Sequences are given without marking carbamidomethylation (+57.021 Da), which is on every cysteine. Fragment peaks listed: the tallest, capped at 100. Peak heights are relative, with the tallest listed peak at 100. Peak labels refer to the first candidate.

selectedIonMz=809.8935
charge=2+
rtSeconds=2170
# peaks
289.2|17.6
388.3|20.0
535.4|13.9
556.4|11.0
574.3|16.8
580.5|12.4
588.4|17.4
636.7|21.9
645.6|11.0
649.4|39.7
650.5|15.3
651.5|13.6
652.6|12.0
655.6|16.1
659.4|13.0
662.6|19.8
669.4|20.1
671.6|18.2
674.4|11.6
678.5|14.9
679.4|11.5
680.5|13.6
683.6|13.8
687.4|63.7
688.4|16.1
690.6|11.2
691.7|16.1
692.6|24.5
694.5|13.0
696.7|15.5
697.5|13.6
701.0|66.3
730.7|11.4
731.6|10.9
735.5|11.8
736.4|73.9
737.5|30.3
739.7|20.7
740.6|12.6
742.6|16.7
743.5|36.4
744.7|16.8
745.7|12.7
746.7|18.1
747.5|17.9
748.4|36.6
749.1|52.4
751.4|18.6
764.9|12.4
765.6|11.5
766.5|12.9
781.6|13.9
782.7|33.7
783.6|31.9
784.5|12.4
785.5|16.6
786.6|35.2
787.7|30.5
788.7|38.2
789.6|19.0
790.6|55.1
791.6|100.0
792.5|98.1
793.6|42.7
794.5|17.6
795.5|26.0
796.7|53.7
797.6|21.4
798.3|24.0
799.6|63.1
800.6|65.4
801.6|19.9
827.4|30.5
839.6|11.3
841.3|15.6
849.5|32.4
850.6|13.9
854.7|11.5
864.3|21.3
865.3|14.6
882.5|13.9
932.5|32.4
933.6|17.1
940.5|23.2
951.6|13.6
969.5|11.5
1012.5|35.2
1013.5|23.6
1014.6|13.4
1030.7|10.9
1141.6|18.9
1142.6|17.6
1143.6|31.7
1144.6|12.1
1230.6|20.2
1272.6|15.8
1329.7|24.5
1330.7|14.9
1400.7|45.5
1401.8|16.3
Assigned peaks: y3 +GGR at 289.2, y4 +V at 388.3, y5 +M[+15.9949] at 535.4, y6 +N at 649.4, y7 +S at 736.4, y8 +L at 849.5, y9 +Y at 1012.5, y10 +E at 1141.6, y12²⁺ +TV at 671.6, b7 at 882.5, b8 +S at 969.5, b10 +NM[+15.9949] at 1230.6, b11 +V at 1329.7, b5-H2O at 588.4, b6-H2O at 751.4, b8-H2O at 951.6, p-H2O²⁺ at 800.6, y6 M+1 at 650.5, y7 M+1 at 737.5, y8 M+1 at 850.6, y9 M+1 at 1013.5, b11 M+1 at 1330.7
Assignment: LYTVEYLSNM[+15.9949]VGGR at M+1, low; alternatively LYTVEYLSN[+0.9840]M[+15.9949]VGGR, low
The 1 Da shift has two readings: isotope or deamidation.
From protein: Bleomycin hydrolase (BLMH, Q13867)
Location: 283-296
Organism: Homo sapiens
Observed mass: 1617.772 Da (M+1 peak)

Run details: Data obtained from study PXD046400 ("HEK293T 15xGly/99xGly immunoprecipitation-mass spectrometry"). Organism(s): Homo sapiens. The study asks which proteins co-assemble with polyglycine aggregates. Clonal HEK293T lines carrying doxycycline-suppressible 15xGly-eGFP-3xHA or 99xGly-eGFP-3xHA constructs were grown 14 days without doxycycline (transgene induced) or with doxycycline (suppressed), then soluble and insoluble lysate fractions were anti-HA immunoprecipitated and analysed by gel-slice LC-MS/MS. Experimental condition: strain: HEK293T; material: cells; extract: anti-HA immunoprecipitate. The peptides result from digestion with trypsin. Instrument: LTQ Orbitrap Elite; fragmentation: CID. Low-resolution MS/MS; allow 0.5 m/z on fragment masses.